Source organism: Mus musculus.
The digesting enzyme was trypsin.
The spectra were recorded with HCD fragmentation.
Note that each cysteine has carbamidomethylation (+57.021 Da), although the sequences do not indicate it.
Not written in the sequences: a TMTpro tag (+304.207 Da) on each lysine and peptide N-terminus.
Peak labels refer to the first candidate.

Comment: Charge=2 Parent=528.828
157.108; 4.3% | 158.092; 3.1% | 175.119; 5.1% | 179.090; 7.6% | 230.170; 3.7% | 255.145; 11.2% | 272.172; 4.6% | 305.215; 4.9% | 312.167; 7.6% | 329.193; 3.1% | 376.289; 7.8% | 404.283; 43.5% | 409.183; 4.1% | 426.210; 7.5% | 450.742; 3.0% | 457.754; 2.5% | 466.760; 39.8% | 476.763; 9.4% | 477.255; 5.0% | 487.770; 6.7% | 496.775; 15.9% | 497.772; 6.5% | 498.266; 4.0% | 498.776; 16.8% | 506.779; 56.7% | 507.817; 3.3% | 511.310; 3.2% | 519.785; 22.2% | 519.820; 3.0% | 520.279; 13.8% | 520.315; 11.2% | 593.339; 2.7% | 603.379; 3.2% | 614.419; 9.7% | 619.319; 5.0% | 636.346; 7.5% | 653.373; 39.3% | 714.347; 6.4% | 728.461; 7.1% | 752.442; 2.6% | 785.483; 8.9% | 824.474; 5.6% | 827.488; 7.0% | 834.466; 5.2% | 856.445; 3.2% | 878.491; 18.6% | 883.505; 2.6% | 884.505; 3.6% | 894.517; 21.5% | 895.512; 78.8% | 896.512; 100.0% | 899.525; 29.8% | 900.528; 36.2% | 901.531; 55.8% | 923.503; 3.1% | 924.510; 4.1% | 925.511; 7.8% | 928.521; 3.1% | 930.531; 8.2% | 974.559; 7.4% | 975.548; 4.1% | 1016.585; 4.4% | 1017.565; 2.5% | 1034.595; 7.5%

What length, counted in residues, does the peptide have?
7 residues long.

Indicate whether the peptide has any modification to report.
No, none.

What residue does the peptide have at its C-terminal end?
Arginine, i.e. R.

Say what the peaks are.
| m/z | ion |
|---|---|
| 175.119 | y1 |
| 272.172 | y2 |
| 329.193 | y3 |
| 653.373 | y6 |
| 404.283 | b1 |
| 614.419 | b3 |
| 728.461 | b4 |
| 785.483 | b5 |
| 157.108 | y1-H2O |
| 158.092 | y1-NH3 |
| 255.145 | y2-NH3 |
| 312.167 | y3-NH3 |
| 426.210 | y4-NH3 |
| 636.346 | y6-NH3 |
| 376.289 | a1 |
| 519.820 | prec-H2O²⁺ |
| 520.315 | prec-NH3²⁺ |
| 305.215 | intact tag |

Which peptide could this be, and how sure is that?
{"VPLNGPR": "fairly confident, 95%"}

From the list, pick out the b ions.
b1, b3, b4 and b5.

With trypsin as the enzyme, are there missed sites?
None were missed.